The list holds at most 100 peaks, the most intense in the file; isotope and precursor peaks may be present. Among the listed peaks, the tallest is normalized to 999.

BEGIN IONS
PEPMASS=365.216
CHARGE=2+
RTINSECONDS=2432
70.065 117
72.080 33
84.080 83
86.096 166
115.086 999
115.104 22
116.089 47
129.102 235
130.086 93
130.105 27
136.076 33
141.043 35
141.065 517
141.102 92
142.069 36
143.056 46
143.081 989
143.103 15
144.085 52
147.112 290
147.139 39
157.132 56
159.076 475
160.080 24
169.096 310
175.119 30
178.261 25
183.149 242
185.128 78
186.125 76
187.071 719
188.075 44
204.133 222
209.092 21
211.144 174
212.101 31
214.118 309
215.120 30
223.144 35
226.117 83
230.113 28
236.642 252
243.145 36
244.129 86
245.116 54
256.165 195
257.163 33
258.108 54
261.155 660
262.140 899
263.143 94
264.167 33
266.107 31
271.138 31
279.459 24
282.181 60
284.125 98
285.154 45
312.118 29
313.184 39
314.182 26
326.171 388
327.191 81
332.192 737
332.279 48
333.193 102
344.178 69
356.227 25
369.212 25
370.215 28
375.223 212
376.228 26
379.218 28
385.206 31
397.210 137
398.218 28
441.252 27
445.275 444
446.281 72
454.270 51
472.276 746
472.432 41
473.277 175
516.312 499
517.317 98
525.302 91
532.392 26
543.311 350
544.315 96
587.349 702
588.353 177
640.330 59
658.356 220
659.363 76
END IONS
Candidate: AAAALAGGK (near certain, 99%)
Modifications: none; Chemical formula: C31H56N10O10; Theoretical neutral mass: 728.4181 Da; Share of listed intensity explained: 49%; Neutral mass: 728.417 Da; Order not fixed by the main ion series: none
Fragment assignments: 84.080 immonium K-NH3, 86.096 immonium L/I, 115.086 a2, 116.089 a2 M+1, 129.102 y1-H2O, 130.086 y1-NH3, 130.105 y1-H2O M+1, 143.081 b2, 144.085 b2 M+1, 147.112 y1, 157.132 internal AL-CO, 185.128 internal AL, 186.125 a3, 204.133 y2, 214.118 b3, 215.120 b3 M+1, 223.144 y5²⁺, 243.145 y3-H2O, 244.129 y3-NH3, 256.165 internal AAL, 261.155 y3, 285.154 b4, 313.184 internal ALAG, 314.182 y4-H2O, 332.192 y4, 333.193 y4 M+1, 445.275 y5, 446.281 y5 M+1, 516.312 y6, 517.317 y6 M+1, 587.349 y7, 588.353 y7 M+1

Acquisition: Sample details: organism: Saccharomyces cerevisiae. The enzyme used for digestion was trypsin. Dissociation method: HCD.